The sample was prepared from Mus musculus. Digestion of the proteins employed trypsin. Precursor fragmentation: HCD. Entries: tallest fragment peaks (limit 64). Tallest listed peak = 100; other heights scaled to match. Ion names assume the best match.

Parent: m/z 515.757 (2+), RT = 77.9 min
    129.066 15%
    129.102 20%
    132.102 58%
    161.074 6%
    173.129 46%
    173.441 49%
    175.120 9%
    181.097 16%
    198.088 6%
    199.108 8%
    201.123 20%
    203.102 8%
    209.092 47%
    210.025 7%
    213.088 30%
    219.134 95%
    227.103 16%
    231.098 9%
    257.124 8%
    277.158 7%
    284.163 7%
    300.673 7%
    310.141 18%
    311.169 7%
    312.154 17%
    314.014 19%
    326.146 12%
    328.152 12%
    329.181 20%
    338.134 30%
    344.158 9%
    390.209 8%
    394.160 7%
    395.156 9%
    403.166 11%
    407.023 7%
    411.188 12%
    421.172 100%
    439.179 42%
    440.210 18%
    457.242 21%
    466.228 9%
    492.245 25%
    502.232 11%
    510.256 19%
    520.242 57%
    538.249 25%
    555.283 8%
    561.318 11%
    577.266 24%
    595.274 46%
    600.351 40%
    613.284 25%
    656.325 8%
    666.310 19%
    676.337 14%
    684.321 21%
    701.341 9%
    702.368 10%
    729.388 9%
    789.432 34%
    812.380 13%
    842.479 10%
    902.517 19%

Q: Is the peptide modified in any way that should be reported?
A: Nope.

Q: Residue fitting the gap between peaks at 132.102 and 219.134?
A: The step is 87.032; serine (S) has residue mass 87.032 and matches it.

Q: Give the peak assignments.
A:
132.102 → y1 +I
219.134 → y2 +S
227.103 → b2 +EP
613.284 → b6
684.321 → b7 +A
812.380 → b8 +Q
201.123 → y2-H2O
329.181 → y3-H2O
457.242 → y5-H2O
209.092 → b2-H2O
338.134 → b3-H2O
439.179 → b4-H2O
538.249 → b5-H2O
595.274 → b6-H2O
666.310 → b7-H2O
199.108 → a2
328.152 → a3
656.325 → a7
257.124 → int. GAQ
344.158 → int. GAQS

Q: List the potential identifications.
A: EPETVGAQSI, 99%

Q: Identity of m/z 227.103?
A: m/z 227.103 is labelled b2, which refers to the first 2 residues (EP), charge 1+.

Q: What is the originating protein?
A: Pericentriolar material 1 protein (Pcm1, Q9R0L6), residues 2016 to 2025.